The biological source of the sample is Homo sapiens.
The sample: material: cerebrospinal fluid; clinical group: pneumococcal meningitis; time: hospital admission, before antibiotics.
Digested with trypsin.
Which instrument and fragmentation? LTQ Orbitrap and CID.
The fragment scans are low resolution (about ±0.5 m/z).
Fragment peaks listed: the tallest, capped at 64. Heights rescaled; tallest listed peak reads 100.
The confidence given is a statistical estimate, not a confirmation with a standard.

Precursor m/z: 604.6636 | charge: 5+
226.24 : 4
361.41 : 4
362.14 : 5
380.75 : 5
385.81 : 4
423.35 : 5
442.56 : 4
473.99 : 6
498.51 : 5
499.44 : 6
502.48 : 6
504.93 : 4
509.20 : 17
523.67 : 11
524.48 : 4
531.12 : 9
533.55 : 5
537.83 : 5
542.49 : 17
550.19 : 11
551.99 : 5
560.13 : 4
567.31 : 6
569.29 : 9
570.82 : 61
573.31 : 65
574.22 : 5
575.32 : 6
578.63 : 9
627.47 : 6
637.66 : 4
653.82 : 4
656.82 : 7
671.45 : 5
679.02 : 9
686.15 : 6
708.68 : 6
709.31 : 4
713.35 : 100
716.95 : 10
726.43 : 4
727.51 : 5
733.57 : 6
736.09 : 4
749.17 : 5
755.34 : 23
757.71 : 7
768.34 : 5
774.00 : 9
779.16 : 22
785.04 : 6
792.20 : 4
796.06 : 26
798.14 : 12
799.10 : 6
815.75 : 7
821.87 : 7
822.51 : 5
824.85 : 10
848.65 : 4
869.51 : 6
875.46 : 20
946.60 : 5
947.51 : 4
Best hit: [+57.0215]-LPEC[+57.0215]EADDGC[+57.0215]PKPPEIAHGYVEHSVR - 0.25 / LPEC[+57.0215]EADDGC[+57.0215]PKPPEIAH[+57.0215]GYVEHSVR - 0.15 / LPEC[+57.0215]E[+57.0215]ADDGC[+57.0215]PKPPEIAHGYVEHSVR - 0.05 / LPE[+57.0215]C[+57.0215]EADDGC[+57.0215]PKPPEIAHGYVEHSVR - 0.05
Precursor neutral mass: 3018.282 Da
Peak annotations, taking the likeliest candidate: 531.12: y14(3+), 542.49: y9(2+), 716.95: y19(3+), 726.43: y6, 796.06: y14(2+), 875.46: y23(3+), 946.60: y8